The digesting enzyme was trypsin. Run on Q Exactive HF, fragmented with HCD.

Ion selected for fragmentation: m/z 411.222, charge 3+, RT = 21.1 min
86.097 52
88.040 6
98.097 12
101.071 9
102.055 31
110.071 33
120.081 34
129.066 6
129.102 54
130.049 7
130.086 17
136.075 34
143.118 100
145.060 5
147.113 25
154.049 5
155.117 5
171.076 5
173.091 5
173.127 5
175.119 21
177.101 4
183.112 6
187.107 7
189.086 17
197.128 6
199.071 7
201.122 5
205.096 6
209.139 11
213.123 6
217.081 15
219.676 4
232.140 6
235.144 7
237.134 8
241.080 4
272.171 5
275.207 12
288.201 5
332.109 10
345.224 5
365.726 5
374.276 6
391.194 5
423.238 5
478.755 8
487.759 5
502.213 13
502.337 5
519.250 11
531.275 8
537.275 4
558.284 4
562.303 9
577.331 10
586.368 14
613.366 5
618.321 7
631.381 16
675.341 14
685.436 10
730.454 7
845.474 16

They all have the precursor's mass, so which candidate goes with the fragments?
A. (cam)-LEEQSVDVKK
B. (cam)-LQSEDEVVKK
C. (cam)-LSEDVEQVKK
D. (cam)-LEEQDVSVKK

(cam)-LSEDVEQVKK, candidate C. Matched b and y ion counts: 4 for A, 4 for B, 12 for C and 4 for D.

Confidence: good
Fragment annotation:
mz,ion
86.097,imm(L/I)
88.040,imm(D)
101.071,imm(Q)
102.055,imm(E)
129.102,y1-H2O
130.086,y1-NH3
143.118,a1
147.113,y1
275.207,y2
332.109,internal SED
365.726,y6++
374.276,y3
423.238,y7++
478.755,y8-H2O++
487.759,y8++
502.213,b4
502.337,y4
531.275,y9++
613.366,y5-H2O
631.381,y5
730.454,y6
845.474,y7